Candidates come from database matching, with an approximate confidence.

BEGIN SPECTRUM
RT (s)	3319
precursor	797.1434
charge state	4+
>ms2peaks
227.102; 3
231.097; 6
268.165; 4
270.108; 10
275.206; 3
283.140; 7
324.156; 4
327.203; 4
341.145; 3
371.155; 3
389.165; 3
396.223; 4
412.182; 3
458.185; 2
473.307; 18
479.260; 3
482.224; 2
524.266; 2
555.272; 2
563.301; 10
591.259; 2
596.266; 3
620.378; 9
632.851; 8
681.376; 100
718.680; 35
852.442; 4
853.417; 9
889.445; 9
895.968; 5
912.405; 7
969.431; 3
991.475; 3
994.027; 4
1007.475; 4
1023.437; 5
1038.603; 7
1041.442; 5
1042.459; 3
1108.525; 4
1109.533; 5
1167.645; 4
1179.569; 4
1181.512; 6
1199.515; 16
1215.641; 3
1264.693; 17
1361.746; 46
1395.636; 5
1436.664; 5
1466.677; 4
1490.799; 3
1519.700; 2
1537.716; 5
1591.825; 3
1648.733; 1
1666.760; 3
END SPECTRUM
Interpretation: GTETSQVEHTEPVAQTEPPEGTFLFPTKK
Match probability: 0.99
Modifications: none; Formula: C141H217N35O49; Error: -3.7 ppm; Backbone bonds with an ion: 14 of 28; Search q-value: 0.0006; Protein: DNA-directed RNA polymerase I subunit RPA34 (Polr1g, Q76KJ5); Position in protein: 251-279; Species: Mus musculus; Precursor neutral mass: 3184.544 Da; Residues whose order the peaks leave open: G1-T4, S5-H9, T10-E11, P12-V13, G21-L24, P26-T27
Assignments: internal-EP at 227.102, internal-TE at 231.097, internal-PVA at 268.165, b3-H2O at 270.108, y2 at 275.206, internal-EPP at 324.156, internal-PTK at 327.203, b4-H2O at 371.155, b4 at 389.165, internal-PVAQ at 396.223, b5-H2O at 458.185, y4 at 473.307, internal-PPEGT at 482.224, b11-H2O²⁺ at 591.259, y5 at 620.378, y11²⁺ at 632.851, y12²⁺ at 681.376, y16²⁺ at 895.968, b9 at 969.431, y18²⁺ at 994.027, y9 at 1038.603, y10 at 1167.645, b11-H2O at 1181.512, b11 at 1199.515, y11 at 1264.693, y12 at 1361.746, b13 at 1395.636, b14 at 1466.677, y13 at 1490.799, y14 at 1591.825

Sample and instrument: Source organism: Mus musculus. Sample conditions: material: nuclear extract; extract: GFP-trap immunoprecipitate. Peptides were generated by digestion with trypsin. MS/MS on Q Exactive HF-X, fragmentation by HCD.